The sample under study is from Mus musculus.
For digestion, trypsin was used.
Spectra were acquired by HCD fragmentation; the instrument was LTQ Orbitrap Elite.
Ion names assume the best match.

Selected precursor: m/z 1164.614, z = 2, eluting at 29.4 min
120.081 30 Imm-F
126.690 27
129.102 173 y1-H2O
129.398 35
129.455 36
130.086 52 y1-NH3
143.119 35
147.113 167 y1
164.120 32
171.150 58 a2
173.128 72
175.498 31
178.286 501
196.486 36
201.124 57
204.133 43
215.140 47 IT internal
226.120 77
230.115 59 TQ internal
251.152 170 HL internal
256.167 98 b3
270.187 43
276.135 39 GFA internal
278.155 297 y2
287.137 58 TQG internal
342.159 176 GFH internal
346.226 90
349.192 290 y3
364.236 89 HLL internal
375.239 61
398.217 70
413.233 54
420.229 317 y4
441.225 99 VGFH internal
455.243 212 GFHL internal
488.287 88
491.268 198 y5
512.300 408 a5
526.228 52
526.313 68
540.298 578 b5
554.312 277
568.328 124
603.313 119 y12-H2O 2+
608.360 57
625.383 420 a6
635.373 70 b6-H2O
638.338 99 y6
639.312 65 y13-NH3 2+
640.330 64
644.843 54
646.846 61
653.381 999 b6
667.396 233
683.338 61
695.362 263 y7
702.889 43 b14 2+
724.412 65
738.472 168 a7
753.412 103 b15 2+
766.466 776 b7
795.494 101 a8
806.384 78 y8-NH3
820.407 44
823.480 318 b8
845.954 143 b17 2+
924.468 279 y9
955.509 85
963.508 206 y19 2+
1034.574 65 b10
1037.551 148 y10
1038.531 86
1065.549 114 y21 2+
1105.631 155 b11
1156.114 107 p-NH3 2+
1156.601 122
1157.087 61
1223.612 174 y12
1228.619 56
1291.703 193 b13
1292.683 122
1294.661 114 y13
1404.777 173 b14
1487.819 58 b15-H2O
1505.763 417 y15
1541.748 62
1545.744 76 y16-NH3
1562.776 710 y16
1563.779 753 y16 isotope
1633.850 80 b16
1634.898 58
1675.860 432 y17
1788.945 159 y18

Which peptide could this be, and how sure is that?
{"VVGFHLLGPNAGEITQGFAAAMK": "99%"}

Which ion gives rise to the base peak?
The signal at m/z 653.381 corresponds to b6, namely the first 6 residues (VVGFHL), charge 1+.

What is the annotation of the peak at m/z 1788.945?
The peak at m/z 1788.945 comes from y18, that is, the last 18 residues (LLGPNAGEITQGFAAAMK), charge 1+.

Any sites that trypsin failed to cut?
No.